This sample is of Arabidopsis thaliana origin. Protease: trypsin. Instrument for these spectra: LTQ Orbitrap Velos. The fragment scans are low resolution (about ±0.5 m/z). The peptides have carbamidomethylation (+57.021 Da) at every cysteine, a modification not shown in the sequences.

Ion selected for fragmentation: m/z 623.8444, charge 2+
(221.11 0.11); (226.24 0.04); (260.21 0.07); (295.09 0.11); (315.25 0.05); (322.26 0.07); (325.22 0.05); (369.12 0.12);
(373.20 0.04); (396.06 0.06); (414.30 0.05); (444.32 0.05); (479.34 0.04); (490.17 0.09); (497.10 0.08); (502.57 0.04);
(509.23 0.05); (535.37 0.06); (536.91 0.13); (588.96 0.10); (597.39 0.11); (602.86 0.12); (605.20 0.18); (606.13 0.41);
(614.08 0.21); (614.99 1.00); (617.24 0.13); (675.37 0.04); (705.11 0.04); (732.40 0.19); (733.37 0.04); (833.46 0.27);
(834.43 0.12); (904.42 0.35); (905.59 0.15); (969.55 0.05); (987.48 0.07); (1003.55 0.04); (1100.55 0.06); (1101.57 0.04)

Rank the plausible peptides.
VGSVATCQAIIK
Est. probability: 0.99

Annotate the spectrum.
226.24: b3-H2O
260.21: y2
315.25: a4
325.22: b4-H2O
373.20: y3
414.30: b5
444.32: y4
536.91: y10-H2O++
614.99: prec-H2O++
675.37: b7
732.40: y6
733.37: y6 iso1
833.46: y7
834.43: y7 iso1
904.42: y8
905.59: y8 iso1
969.55: b10-H2O
987.48: b10
1003.55: y9
1100.55: b11
1101.57: b11 iso1